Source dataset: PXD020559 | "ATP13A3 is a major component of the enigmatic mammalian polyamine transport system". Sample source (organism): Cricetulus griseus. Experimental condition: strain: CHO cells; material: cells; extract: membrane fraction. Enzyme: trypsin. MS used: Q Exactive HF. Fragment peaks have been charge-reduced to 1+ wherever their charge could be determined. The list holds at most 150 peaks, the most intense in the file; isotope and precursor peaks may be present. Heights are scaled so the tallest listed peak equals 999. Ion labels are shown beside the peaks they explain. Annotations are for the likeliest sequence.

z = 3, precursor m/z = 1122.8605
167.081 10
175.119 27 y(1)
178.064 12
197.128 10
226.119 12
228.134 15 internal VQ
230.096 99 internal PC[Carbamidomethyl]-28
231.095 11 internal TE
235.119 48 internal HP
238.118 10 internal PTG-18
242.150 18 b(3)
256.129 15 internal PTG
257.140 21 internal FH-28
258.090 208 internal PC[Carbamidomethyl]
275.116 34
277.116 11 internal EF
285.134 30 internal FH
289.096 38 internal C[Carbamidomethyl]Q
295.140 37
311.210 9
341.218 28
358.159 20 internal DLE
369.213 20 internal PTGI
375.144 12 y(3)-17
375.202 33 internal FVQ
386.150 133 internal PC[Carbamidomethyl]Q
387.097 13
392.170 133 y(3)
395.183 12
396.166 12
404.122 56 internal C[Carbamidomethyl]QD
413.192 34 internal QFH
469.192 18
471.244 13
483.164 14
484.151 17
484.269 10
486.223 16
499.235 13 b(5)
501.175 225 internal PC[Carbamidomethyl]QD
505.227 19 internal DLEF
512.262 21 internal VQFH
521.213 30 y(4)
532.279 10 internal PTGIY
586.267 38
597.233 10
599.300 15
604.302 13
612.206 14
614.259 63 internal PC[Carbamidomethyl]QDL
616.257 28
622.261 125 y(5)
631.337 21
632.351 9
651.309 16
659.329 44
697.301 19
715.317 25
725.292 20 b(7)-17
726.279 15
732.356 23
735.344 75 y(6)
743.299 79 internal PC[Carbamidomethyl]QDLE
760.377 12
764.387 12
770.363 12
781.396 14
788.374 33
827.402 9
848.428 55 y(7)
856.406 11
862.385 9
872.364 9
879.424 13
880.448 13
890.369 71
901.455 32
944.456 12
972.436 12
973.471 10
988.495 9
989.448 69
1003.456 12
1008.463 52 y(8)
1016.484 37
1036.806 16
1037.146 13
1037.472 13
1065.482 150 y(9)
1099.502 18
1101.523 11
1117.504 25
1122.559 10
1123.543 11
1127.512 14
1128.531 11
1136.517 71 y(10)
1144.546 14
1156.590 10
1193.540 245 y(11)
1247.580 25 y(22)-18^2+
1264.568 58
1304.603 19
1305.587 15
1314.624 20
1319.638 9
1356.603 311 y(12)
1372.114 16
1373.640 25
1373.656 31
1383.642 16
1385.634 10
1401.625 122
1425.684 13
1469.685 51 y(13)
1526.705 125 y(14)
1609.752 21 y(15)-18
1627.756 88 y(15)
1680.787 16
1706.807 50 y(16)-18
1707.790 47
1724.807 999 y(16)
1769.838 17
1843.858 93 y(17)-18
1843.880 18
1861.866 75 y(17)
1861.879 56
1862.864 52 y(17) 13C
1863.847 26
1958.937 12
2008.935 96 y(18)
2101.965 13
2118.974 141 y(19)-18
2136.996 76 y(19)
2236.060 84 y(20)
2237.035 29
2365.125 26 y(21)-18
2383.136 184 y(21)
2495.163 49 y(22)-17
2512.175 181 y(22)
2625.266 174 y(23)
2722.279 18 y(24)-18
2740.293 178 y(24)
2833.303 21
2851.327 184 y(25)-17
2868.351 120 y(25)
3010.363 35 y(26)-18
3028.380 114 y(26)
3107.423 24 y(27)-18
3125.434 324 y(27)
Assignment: AGLPC[Carbamidomethyl]QDLEFVQFHPTGIYGAGC[Carbamidomethyl]LITEGC[Carbamidomethyl]R (prob. 0.99)
Mods: carbamidomethylation on C5, carbamidomethylation on C23 and carbamidomethylation on C29 | Formula: C147H224N40O45S3 | Calculated mass: 3365.5631 Da | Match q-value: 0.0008 | Precursor neutral mass: 3365.560 Da | Order not fixed by the main ion series: A1-L3, G28-C29